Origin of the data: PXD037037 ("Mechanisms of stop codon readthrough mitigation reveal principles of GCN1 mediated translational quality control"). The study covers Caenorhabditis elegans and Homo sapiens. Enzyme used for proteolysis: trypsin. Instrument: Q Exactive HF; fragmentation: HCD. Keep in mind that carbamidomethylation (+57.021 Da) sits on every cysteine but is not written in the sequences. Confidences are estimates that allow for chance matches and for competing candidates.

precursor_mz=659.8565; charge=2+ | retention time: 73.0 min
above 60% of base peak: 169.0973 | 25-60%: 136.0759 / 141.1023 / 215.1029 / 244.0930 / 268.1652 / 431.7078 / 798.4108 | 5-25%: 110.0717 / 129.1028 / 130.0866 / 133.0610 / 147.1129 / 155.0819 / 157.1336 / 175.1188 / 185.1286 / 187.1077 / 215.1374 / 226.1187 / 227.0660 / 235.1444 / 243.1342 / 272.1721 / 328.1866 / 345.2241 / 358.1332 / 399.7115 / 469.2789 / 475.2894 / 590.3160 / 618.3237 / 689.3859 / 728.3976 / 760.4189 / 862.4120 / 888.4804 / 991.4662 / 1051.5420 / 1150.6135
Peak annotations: 147.11 [y1], 475.29 [y4], 590.32 [y5], 689.39 [y6], 760.42 [y7], 888.48 [y9], 1051.54 [y10], 1150.61 [y11], 169.10 [b2], 268.17 [b3], 129.10 [y1-H2O], 130.09 [y1-NH3], 141.10 [a2], 187.11 [internal-VD-CO], 215.10 [internal-VD], 244.09 [internal-DQ], 136.08 [immonium Y]
Peptide candidates:
#1 PAVYGAAVDQSIK [99%]
Mods: none
Chemical formula: C59H95N15O19
Intensity explained: 60%
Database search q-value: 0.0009
Protein: Calponin-homology (CH) domain-containing protein (fln-2, D0VWL6)
Position in protein: 3030-3042
Organism: Caenorhabditis elegans
Neutral mass: 1317.698 Da
Order not fixed by the main ion series: P1-A2, G5-A6, Q10-I12